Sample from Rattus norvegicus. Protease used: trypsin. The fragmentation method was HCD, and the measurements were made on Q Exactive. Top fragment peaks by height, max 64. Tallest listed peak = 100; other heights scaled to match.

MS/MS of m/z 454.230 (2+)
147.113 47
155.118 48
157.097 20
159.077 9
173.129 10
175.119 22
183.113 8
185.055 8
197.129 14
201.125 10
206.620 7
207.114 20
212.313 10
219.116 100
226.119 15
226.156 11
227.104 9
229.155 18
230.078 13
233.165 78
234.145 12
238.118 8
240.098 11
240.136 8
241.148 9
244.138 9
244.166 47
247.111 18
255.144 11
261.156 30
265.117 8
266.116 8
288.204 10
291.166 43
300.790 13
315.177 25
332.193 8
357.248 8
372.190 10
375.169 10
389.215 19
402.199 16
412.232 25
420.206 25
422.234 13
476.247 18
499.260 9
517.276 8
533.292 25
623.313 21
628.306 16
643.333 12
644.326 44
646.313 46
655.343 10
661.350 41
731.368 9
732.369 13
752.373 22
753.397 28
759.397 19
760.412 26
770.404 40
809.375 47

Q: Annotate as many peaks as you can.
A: [(147.113, "y1 +K"), (234.145, "y2 +S"), (291.166, "y3 +G"), (420.206, "y4 +E"), (533.292, "y5 +L"), (661.350, "y6 +Q"), (760.412, "y7 +V"), (247.111, "b2 +M(ox)V"), (375.169, "b3 +Q"), (402.199, "y4-H2O"), (644.326, "y6-NH3"), (183.113, "b2-CH4SO"), (219.116, "a2"), (422.234, "parent-CH4SO++")]

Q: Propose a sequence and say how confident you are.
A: M(ox)VQLEGSK (prob. 0.99)
Further peaks fit a co-eluting peptide: VGEFSGANK/2 at m/z 454.73, with b2 157.097, y2 261.156, y3 332.193, y4 389.215, y5 476.247, y6 623.313, y8 809.375